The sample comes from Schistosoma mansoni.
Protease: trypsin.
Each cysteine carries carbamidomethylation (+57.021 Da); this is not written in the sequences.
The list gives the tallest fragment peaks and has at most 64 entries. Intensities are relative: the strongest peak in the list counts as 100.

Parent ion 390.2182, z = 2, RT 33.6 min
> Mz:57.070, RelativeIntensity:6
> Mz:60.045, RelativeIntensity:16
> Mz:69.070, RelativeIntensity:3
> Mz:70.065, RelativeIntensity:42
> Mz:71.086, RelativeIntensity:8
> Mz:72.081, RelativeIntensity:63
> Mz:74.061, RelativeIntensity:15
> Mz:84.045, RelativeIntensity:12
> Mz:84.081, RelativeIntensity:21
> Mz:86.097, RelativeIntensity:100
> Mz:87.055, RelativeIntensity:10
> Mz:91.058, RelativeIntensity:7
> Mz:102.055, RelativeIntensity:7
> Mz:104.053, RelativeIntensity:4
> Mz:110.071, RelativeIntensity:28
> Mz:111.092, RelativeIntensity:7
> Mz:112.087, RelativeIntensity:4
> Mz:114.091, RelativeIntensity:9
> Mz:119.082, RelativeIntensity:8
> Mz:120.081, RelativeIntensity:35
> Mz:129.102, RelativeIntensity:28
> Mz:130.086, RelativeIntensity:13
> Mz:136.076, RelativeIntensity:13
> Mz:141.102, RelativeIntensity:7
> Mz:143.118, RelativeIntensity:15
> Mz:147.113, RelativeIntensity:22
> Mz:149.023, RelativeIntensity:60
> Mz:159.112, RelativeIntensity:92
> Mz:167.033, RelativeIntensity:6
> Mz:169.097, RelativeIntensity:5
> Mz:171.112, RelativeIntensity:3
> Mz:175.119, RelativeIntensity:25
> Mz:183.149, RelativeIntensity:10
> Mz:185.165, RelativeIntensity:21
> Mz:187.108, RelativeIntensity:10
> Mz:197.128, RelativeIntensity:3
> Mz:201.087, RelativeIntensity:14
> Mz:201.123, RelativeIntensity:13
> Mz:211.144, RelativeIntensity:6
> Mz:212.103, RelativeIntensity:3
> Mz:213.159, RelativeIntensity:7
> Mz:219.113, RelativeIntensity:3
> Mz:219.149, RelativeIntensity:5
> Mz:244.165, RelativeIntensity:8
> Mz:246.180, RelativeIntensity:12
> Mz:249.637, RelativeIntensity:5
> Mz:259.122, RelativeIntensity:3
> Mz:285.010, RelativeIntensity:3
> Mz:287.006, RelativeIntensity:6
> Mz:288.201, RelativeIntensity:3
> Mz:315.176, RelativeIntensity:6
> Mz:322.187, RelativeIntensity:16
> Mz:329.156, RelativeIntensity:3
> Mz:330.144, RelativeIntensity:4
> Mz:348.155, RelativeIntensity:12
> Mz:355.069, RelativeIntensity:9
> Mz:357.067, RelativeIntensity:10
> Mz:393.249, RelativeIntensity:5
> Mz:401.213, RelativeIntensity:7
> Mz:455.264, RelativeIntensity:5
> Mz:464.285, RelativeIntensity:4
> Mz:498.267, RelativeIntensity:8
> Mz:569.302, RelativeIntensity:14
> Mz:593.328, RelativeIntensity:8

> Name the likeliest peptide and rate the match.
SVEAFVK (95%)

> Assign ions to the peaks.
- a2, 159.112
- immonium V, 72.081
- immonium F, 120.081
- y1-H2O, 129.102
- y1, 147.113
- immonium K-NH3, 84.081
- a1, 60.045
- y1-NH3, 130.086
- immonium E-H2O, 84.045
- y2, 246.180
- EAF internal, 348.155
- b2, 187.108
- y5, 593.328
- immonium E, 102.055
- y3, 393.249
- b2-H2O, 169.097
- y4, 464.285
- EAF-H2O internal, 330.144

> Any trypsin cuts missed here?
Zero.